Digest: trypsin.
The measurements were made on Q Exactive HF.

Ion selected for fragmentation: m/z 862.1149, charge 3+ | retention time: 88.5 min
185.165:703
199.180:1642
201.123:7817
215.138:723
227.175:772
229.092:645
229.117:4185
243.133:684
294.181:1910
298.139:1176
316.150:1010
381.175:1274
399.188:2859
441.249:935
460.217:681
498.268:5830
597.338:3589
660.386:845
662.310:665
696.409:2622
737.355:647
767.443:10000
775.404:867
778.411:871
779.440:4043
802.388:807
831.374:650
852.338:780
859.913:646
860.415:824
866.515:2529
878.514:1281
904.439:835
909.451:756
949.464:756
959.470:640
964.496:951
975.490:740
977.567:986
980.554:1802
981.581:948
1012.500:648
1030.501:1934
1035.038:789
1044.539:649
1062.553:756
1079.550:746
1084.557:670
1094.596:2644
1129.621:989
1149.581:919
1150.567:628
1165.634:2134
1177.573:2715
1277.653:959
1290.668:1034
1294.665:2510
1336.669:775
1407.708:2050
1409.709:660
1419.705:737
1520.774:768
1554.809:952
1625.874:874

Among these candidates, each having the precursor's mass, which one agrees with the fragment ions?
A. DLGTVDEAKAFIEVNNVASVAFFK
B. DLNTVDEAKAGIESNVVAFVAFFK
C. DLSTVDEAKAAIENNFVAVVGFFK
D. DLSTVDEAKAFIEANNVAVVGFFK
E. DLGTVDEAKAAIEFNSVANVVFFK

Answer: D, DLSTVDEAKAFIEANNVAVVGFFK. Matching b and y ions: 3 for A, 3 for B, 18 for C, 25 for D and 3 for E.

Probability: 99%
Ion assignments: 294.181 -> y2; 441.249 -> y3; 498.268 -> y4; 597.338 -> y5; 696.409 -> y6; 767.443 -> y7; 866.515 -> y8; 980.554 -> y9; 1094.596 -> y10; 1165.634 -> y11; 1294.665 -> y12; 1554.809 -> y14; 1625.874 -> y15; 1035.038 -> y19^2+; 1084.557 -> y20^2+; 229.117 -> b2; 316.150 -> b3; 831.374 -> b8; 959.470 -> b9; 1030.501 -> b10; 1177.573 -> b11; 1290.668 -> b12; 1419.705 -> b13; 859.913 -> b16^2+; 909.451 -> b17^2+; 1277.653 -> y12-NH3; 298.139 -> b3-H2O; 399.188 -> b4-H2O; 1012.500 -> b10-H2O; 737.355 -> b14-NH3^2+; 201.123 -> a2; 1149.581 -> a11; 215.138 -> int(IE-CO); 229.092 -> int(NN); 243.133 -> int(IE); 860.415 -> b16^2+ 13C